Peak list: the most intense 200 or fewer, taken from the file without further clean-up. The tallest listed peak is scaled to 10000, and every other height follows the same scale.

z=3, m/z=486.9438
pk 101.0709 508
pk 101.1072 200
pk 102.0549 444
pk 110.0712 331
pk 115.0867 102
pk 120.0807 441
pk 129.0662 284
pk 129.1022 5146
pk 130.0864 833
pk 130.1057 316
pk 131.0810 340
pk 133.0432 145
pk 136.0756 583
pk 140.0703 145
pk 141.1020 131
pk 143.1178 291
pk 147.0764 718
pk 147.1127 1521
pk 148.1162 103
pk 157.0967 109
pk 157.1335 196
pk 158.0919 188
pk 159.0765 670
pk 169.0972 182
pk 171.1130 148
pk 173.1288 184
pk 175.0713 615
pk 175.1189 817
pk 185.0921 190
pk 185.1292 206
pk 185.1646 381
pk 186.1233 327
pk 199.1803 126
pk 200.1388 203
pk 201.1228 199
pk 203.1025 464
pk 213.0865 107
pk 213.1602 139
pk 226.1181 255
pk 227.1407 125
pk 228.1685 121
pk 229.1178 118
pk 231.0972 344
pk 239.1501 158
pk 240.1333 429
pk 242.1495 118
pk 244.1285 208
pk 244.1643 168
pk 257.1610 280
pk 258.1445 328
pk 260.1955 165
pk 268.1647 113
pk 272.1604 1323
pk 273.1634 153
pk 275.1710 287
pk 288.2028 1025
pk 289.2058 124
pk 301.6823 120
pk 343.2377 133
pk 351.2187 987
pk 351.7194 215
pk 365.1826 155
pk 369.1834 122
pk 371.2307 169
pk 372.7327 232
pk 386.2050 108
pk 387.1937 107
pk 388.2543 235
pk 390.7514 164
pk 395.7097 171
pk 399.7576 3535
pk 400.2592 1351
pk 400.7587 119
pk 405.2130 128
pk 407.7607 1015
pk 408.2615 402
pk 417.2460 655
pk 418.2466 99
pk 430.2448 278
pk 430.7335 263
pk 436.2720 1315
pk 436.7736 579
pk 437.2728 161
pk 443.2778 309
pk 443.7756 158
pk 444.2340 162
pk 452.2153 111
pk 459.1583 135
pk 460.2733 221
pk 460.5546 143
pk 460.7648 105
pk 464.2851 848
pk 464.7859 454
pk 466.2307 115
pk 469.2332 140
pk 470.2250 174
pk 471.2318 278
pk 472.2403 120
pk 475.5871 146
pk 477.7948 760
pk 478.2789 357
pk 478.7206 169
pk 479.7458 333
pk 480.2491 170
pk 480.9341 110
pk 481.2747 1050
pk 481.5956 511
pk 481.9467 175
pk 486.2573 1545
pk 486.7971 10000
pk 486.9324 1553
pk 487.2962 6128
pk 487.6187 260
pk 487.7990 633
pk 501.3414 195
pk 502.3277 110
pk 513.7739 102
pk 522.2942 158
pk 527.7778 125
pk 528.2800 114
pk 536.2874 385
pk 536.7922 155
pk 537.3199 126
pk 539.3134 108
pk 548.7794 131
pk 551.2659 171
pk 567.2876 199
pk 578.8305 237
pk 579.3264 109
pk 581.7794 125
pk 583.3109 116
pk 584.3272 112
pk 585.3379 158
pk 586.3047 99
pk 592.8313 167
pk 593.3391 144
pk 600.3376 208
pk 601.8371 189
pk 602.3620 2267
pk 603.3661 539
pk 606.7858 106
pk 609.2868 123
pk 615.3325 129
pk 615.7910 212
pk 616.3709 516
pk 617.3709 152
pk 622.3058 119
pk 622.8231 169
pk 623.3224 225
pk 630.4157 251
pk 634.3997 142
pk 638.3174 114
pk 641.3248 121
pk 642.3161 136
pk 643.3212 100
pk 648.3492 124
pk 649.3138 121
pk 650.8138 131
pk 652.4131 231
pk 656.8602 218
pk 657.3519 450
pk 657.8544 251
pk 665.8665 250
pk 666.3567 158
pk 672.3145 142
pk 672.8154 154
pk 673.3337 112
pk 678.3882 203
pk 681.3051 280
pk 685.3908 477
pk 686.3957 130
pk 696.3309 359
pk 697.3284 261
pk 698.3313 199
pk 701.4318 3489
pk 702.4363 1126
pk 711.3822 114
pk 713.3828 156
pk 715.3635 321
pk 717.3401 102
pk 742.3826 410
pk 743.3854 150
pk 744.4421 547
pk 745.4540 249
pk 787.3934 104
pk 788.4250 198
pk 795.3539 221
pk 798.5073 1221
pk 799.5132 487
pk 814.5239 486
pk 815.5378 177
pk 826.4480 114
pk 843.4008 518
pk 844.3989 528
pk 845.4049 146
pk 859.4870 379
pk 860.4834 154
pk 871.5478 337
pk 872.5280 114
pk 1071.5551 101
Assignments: y(1) +K (147.1127), y(2) +Q (275.1710), y(3) +I (388.2543), y(4) +I (501.3414), y(5) +D (616.3709), y(6)²⁺ +K (372.7327), y(7) +D (859.4870), y(7)²⁺ (430.2448), y(9)²⁺ +TL (537.3199), y(10)²⁺ +E (601.8371), y(11)²⁺ +Q (665.8665), b(2) +KQ (257.1610), b(3) +E (386.2050), b(4)²⁺ +T (244.1285), b(5) +L (600.3376), b(6) +D (715.3635), b(8)²⁺ +KD (479.7458), b(9) +I (1071.5551), b(9)²⁺ (536.2874), b(10)²⁺ +I (592.8313), b(11)²⁺ +Q (656.8602), y(1)-H2O (129.1022), y(1)-NH3 (130.0864), y(2)-NH3 (258.1445), y(3)-NH3 (371.2307), y(8)-NH3²⁺ (478.2789), y(11)-NH3²⁺ (657.3519), b(2)-H2O (239.1501), b(2)-NH3 (240.1333), b(2)-H2O²⁺ (120.0807), b(3)-NH3 (369.1834), b(3)-NH3²⁺ (185.0921), b(4)-H2O (469.2332), b(4)-NH3 (470.2250), b(5)-NH3 (583.3109), b(8)-NH3²⁺ (471.2318), b(9)-NH3²⁺ (527.7778), b(11)-NH3²⁺ (648.3492), a(1) (101.1072), prec-H2O³⁺ (480.9341), prec-NH3³⁺ (481.2747), int. QETL (472.2403), Q immonium (101.0709), E immonium (102.0549), y(1)-H2O+i (130.1057), y(1)+i (148.1162), b(8)²⁺+i (480.2491), b(9)-NH3²⁺+i (528.2800), b(9)²⁺+i (536.7922), y(5)+i (617.3709), y(11)-NH3²⁺+i (657.8544), y(7)+i (860.4834)
Candidate: KQETLDKDIIQK (tentative); alternatively KQETIDKDIIQK (tentative)
Neutral mass: 1457.810 Da
Probably mixed in: SSPAKELLK (2+), giving b(2) (175.0713), y(2) (260.1955), y(4) (502.3277), y(5) (630.4157), b(7) (713.3828), y(7) (798.5073)

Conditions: Proteolysis: trypsin. Acquired on Orbitrap Exploris 480 with HCD.